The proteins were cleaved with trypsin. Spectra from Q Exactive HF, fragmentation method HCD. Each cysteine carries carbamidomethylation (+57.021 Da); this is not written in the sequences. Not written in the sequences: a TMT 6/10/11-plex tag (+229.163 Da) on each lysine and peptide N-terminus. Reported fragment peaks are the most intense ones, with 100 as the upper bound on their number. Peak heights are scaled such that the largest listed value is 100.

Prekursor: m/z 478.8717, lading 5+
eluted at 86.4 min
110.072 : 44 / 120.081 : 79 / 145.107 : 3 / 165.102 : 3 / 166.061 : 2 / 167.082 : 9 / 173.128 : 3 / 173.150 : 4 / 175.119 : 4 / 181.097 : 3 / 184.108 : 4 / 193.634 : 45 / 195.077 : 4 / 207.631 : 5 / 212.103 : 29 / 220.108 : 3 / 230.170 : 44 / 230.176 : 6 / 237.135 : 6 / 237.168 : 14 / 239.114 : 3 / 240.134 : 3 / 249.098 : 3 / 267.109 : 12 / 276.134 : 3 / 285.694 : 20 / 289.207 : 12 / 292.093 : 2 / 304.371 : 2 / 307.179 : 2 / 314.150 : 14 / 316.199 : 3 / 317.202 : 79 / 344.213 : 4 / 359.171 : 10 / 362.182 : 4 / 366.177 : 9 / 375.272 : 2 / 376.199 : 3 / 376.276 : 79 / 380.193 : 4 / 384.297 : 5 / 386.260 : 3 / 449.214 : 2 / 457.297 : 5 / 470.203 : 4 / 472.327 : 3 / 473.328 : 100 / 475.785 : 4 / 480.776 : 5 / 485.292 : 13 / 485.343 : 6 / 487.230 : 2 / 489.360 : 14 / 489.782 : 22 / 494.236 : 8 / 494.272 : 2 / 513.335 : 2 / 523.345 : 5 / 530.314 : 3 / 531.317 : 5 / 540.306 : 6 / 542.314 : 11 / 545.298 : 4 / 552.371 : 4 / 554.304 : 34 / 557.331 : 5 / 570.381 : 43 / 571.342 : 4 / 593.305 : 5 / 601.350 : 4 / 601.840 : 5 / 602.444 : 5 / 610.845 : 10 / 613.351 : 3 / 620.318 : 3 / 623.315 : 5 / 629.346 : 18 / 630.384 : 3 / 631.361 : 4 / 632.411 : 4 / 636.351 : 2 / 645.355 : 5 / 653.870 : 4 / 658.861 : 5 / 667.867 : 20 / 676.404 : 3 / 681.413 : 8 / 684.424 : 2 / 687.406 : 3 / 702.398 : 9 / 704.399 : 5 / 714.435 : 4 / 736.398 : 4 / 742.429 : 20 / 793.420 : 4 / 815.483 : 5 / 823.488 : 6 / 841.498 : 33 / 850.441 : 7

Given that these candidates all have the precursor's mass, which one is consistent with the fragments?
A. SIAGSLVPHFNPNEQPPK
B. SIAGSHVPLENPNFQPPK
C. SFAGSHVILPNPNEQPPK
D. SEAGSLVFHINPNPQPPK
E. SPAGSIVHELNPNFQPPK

E, that is, SPAGSIVHELNPNFQPPK.

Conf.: firm, 99%
Interpreted peaks:
y1 376.276
y2 473.328
y2²⁺ 237.168
y3 570.381
y3²⁺ 285.694
b1 317.202
b3 485.292
b4 542.314
b5 629.346
b6 742.429
b7 841.498
b8²⁺ 489.782
b9²⁺ 554.304
b10²⁺ 610.845
b11²⁺ 667.867
y3-H2O 552.371
y4-NH3 681.413
b7-H2O 823.488
b8-H2O²⁺ 480.776
b9-H2O²⁺ 545.298
b10-H2O²⁺ 601.840
b11-H2O²⁺ 658.861
a1 289.207
a2 386.260
a3 457.297
a5 601.350
a6 714.435
int NP-CO 184.108
int NP 212.103
int VH 237.135
int HE-CO 239.114
int HE-H2O 249.098
int HE 267.109
int FQ 276.134
int PNF 359.171
int HEL-H2O 362.182
int VHE 366.177
int HEL 380.193
int PNFQ 487.230
int HELN 494.236
Imm-H 110.072
Imm-F 120.081
cleaved tag 230.170